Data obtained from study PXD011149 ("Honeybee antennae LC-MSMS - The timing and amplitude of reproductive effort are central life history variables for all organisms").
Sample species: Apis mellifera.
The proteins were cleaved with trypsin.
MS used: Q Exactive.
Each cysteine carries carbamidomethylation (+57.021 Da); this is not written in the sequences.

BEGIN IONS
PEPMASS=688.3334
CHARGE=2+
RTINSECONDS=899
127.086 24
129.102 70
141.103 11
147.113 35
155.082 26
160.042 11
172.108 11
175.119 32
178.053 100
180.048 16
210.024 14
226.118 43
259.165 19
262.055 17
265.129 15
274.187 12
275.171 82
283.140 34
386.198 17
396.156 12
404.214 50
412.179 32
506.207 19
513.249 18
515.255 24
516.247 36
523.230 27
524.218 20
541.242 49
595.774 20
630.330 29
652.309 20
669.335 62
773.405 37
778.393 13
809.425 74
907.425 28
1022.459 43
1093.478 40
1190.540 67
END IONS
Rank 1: GKPADENNFEVR
Posterior probability: 0.99
Modifications: none | Formula: C58H90N18O21 | Calculated mass: 1374.6528 Da | Mass error: -0.4 ppm | Explained intensity: 21% | Bonds covered: 7 of 11 | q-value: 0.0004 | Organism: Apis mellifera | Order taken from the database: G1-K2, N7-E10
Annotation:
175.119 → y_1
274.187 → y_2
778.393 → y_6
907.425 → y_7
1022.459 → y_8
1093.478 → y_9
1190.540 → y_10
595.774 → y_10²⁺
386.198 → y_3-NH3